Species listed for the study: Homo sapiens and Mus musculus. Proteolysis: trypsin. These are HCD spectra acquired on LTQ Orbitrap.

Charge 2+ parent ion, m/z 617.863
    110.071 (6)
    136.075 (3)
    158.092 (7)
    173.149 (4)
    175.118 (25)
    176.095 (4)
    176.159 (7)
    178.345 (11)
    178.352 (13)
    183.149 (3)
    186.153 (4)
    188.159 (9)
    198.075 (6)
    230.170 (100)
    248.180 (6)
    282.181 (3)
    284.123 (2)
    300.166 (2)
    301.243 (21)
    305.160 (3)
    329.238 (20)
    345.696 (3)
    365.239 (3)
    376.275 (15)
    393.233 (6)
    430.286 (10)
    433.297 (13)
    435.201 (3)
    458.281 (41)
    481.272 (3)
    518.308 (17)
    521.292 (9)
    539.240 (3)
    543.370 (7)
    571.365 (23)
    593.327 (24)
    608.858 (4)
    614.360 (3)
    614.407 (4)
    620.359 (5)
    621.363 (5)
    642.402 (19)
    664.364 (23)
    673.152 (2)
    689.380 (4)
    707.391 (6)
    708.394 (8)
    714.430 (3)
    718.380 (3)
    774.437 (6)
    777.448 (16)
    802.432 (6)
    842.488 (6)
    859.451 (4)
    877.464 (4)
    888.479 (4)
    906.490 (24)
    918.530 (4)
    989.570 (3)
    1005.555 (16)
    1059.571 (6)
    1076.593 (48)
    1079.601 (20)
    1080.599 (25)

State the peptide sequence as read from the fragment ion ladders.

For precursor m/z 617.863 and charge 2+: neutral mass 1233.711 Da.

The y ions, taken from the C-terminus, build up from water plus a proton (19.018):
y1 376.275: +357.257 = K(+229.16)
y2 433.297: +57.022 = G
y3 593.327: +160.030 = C(+57.02)
y4 664.364: +71.037 = A
y5 777.448: +113.084 = L/I
y6 906.490: +129.042 = E
Last y ion to whole peptide (MH+): 328.23 = V with the terminal +229.16

b ions read from the N-terminal end; the starting point is a proton (1.007):
b1 329.238: +328.231 = V with the terminal +229.16
b2 458.281: +129.043 = E
b3 571.365: +113.084 = L/I
b4 642.402: +71.037 = A
b5 802.432: +160.030 = C(+57.02)
b6 859.451: +57.019 = G
Step from the last b ion to MH+ less water: 357.26 = K(+229.16)

Result: (tmt)-VELAC(cam)GK(tmt), 1233.716 Da (calculated). Caveat: nothing in these steps tells L from I.

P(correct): 0.99
Annotation: {"230.170": "intact tag", "301.243": "a1", "329.238": "b1", "376.275": "y1", "430.286": "a2", "433.297": "y2", "458.281": "b2", "543.370": "a3", "571.365": "b3", "593.327": "y3", "608.858": "parent-H2O 2+", "614.407": "a4", "642.402": "b4", "664.364": "y4", "774.437": "a5", "777.448": "y5", "802.432": "b5", "859.451": "b6", "888.479": "y6-H2O", "906.490": "y6"}